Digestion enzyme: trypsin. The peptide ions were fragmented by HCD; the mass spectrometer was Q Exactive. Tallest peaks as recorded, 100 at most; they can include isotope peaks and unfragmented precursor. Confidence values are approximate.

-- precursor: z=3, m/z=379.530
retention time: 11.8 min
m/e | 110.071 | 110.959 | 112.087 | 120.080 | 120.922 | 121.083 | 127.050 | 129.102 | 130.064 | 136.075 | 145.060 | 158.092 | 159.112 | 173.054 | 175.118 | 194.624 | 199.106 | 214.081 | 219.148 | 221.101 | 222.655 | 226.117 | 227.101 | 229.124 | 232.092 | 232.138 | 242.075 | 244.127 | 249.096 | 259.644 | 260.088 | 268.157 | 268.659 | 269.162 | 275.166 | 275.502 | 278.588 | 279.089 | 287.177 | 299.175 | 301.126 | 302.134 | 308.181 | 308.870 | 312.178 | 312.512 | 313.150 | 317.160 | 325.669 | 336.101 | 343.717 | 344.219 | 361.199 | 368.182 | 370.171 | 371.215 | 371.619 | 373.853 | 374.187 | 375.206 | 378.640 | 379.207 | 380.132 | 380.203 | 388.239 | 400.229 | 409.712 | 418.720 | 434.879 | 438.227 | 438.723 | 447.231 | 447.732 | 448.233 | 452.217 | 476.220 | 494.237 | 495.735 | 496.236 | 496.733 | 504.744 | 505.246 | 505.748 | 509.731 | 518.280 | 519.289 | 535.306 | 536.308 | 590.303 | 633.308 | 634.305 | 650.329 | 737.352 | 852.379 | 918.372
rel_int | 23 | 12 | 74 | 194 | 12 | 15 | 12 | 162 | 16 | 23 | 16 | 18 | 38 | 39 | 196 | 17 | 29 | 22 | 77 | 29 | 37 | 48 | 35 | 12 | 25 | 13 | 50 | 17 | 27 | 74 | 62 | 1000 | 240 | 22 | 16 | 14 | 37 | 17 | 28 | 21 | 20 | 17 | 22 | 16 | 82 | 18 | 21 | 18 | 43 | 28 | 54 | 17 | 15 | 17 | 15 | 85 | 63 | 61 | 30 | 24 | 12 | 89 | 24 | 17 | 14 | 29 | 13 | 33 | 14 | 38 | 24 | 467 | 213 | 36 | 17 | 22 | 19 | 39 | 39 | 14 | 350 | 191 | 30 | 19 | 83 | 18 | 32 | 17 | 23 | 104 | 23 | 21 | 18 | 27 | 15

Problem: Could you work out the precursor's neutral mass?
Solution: The value is 1135.568 Da, the product of (m/z − 1.00728) and 3.

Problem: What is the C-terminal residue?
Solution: That is arginine (R).

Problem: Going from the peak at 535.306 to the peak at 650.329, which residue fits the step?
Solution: Delta = 115.023; match: aspartate (D) (residue mass 115.027).

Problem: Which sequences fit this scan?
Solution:
- KDGSVDFGRR - 99%

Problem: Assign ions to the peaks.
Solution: 175.118 y1+ | 388.239 y3+ | 194.624 y3++ | 535.306 y4+ | 268.157 y4++ | 650.329 y5+ | 325.669 y5++ | 375.206 y6++ | 418.720 y7++ | 447.231 y8++ | 504.744 y9++ | 244.127 b2+ | 158.092 y1-NH3+ | 371.215 y3-NH3+ | 518.280 y4-NH3+ | 259.644 y4-NH3++ | 633.308 y5-NH3+ | 317.160 y5-NH3++ | 409.712 y7-H2O++ | 438.227 y8-H2O++ | 495.735 y9-H2O++ | 496.236 y9-NH3++ | 226.117 b2-H2O+ | 227.101 b2-NH3+ | 370.171 b4-H2O+ | 373.853 precursor-NH3+++ | 127.050 internal GS-H2O | 145.060 internal GS | 173.054 internal DG | 242.075 internal DGS-H2O | 260.088 internal DGS | 302.134 internal SVD | 361.199 internal FGR | 476.220 internal DFGR | 112.087 immonium R-NH3 | 120.080 immonium F | 121.083 immonium F M+1 | 268.659 y4++ M+1 | 269.162 y4++ M+2 | 374.187 precursor-NH3+++ M+1 | 447.732 y8++ M+1 | 448.233 y8++ M+2 | 496.733 y9-NH3++ M+1 | 505.246 y9++ M+1 | 505.748 y9++ M+2 | 536.308 y4+ M+1 | 634.305 y5-NH3+ M+1

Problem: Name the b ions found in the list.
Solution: b2.

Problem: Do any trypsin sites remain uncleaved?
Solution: 2, namely after K1 and R9.

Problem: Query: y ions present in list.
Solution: y1, y3, y4, y5, y6, y7, y8 and y9.